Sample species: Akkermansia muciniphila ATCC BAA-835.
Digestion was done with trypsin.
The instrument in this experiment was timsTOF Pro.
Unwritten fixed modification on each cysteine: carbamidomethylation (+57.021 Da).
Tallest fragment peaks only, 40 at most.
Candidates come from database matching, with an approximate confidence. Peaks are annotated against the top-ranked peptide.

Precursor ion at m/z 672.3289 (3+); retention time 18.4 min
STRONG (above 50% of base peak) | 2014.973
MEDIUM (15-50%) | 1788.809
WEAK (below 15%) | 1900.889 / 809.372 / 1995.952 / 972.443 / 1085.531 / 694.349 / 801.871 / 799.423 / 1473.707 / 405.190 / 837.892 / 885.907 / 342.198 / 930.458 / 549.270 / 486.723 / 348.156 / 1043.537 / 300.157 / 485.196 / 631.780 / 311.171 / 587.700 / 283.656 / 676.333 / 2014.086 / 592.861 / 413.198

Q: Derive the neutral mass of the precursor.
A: Using (m/z − 1.00728) × 3, the mass is 2013.965 Da.

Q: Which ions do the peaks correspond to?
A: {"y5": 694.349, "y6 +D": 809.372, "y6++": 405.190, "y7 +Y": 972.443, "y7++": 486.723, "y8 +L": 1085.531, "y11 +KEM": 1473.707, "y12++ +E": 801.871, "y14 +DA": 1788.809, "b3 +LLD": 342.198, "b7": 799.423, "b8 +M": 930.458, "b9 +L": 1043.537, "y5-H2O": 676.333, "y14-H2O++": 885.907, "precursor": 2014.973, "int. LDA": 300.157}

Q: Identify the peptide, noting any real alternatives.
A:
1. LLDAEKEMLYDEFKDR - 0.99

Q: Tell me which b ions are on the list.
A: b3, b7, b8 and b9.

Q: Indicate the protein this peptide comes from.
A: Transcription termination/antitermination protein NusA (nusA, B2UQQ4), residues 123 to 138.